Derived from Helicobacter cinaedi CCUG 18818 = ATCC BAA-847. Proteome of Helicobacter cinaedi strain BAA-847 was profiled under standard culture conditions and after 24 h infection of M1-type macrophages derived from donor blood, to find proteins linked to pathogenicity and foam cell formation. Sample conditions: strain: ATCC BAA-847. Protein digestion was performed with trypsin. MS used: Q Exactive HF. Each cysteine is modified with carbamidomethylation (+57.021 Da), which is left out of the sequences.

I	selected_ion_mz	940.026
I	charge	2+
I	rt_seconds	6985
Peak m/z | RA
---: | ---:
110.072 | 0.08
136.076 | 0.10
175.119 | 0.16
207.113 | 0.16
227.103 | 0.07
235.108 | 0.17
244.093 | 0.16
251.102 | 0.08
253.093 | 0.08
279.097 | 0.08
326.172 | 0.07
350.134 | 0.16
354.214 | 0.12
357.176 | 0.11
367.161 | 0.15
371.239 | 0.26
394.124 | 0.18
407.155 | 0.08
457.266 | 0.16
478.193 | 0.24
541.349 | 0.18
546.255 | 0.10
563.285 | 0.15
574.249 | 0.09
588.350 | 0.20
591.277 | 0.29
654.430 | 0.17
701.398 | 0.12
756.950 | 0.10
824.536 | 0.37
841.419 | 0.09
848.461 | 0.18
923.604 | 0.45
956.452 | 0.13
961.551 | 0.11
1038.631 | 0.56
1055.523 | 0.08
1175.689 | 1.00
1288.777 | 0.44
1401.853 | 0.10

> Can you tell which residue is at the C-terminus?
Arginine (R).

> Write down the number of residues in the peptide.
The peptide is 17 residues long.

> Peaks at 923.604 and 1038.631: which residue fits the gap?
Between the peaks lies a gap of 115.027, matching aspartate (D), for which the residue mass is 115.027.

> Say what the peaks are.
{"175.119": "y1 +R", "371.239": "y3 +PV", "541.349": "y5 +GL", "654.430": "y6 +L", "824.536": "y8 +GI", "923.604": "y9 +V", "1038.631": "y10 +D", "1175.689": "y11 +H", "588.350": "y11^2", "1288.777": "y12 +I", "1401.853": "y13 +L", "235.108": "b2 +AY", "350.134": "b3 +D", "478.193": "b4 +Q", "591.277": "b5 +L", "841.419": "b7 +IH", "956.452": "b8 +D", "1055.523": "b9 +V", "354.214": "y3-NH3", "756.950": "y14-NH3^2", "574.249": "b5-NH3", "207.113": "a2", "563.285": "a5", "244.093": "int. DQ", "251.102": "int. YD-CO", "253.093": "int. HD", "279.097": "int. YD", "357.176": "int. DQL", "407.155": "int. YDQ", "110.072": "immonium H", "136.076": "immonium Y"}

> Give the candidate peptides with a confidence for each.
1. AYDQLIHDVGILGLPVR | 99%